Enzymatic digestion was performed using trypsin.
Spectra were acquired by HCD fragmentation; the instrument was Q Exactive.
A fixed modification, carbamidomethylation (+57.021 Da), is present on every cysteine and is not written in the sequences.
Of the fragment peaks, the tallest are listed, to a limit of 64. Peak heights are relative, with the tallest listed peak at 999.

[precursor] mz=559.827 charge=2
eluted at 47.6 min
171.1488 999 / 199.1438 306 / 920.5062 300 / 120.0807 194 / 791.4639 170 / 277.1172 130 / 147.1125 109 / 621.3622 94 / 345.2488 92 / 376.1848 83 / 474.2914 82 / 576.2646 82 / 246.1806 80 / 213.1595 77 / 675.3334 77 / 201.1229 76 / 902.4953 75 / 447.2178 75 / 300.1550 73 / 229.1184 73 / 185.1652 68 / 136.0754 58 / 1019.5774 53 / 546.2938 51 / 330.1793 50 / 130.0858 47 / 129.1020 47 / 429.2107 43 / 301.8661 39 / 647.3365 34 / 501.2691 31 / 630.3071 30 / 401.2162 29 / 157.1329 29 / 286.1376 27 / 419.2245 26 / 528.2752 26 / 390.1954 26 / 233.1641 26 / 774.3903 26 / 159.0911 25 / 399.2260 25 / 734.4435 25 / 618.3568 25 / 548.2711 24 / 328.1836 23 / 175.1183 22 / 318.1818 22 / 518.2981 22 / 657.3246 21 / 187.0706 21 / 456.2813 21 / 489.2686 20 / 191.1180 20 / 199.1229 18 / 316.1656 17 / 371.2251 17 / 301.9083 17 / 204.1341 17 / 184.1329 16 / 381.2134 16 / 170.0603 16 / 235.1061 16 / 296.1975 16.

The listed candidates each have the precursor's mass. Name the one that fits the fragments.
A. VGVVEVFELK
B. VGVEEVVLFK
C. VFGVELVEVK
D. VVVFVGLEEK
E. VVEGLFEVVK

Answer E: VVEGLFEVVK.

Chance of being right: 99%
Assigned peaks:
- 147.1125: y(1)
- 246.1806: y(2)
- 345.2488: y(3)
- 474.2914: y(4)
- 621.3622: y(5)
- 734.4435: y(6)
- 791.4639: y(7)
- 920.5062: y(8)
- 1019.5774: y(9)
- 199.1438: b(2)
- 328.1836: b(3)
- 129.1020: y(1)-H2O
- 130.0858: y(1)-NH3
- 456.2813: y(4)-H2O
- 902.4953: y(8)-H2O
- 171.1488: a(2)
- 187.0706: int(EG)
- 201.1229: int(VE-CO)
- 229.1184: int(VE)
- 277.1172: int(FE)
- 286.1376: int(VEG)
- 300.1550: int(EGL)
- 318.1818: int(GLF)
- 376.1848: int(FEV)
- 399.2260: int(VEGL)
- 489.2686: int(LFEV)
- 120.0807: immonium F